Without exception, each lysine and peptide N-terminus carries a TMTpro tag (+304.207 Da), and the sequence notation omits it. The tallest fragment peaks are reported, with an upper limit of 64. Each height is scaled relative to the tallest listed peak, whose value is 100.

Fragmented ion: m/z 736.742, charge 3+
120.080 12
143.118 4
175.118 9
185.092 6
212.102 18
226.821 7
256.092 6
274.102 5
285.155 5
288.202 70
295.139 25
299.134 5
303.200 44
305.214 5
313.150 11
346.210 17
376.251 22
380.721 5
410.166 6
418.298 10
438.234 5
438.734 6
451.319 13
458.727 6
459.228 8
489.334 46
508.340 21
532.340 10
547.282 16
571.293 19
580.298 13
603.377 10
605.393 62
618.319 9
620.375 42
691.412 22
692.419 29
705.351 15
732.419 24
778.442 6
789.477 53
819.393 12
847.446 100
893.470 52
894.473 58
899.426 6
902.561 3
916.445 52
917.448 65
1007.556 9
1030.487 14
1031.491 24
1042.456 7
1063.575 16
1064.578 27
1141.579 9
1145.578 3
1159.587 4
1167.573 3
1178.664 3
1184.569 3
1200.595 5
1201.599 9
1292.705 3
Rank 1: INAEDPNTFLPSPGK
Assignment confidence: 0.99
Formula: C87[13C]14H160N20[15N]4O30
Monoisotopic mass: 2207.2083 Da
Intensity explained: 37%
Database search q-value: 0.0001
Neutral mass: 2207.204 Da
Explained peaks: 451.32 y1; 508.34 y2; 605.39 y3; 303.20 y3(2+); 692.42 y4; 789.48 y5; 902.56 y6; 418.30 b1; 532.34 b2; 603.38 b3; 732.42 b4; 847.45 b5; 1159.59 b8; 1141.58 b8-H2O; 295.14 internal-PNT-H2O; 313.15 internal-PNT; 120.08 immonium F; 305.21 tag ion
Further peaks fit a co-eluting peptide: AIMASDLGLNPNSAGSDIR (3+, m/z 736.05): 175.12 y1; 288.20 y2; 489.33 b2; 547.28 y5; 618.32 y6; 620.38 b3; 691.41 b4; 705.35 y7; 778.44 b5; 819.39 y8; 893.47 b6; 916.45 y9; 1030.49 y10; 1063.58 b8; 1200.60 y12

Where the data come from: Cleaved with trypsin. Instrument of acquisition: Orbitrap Fusion Lumos.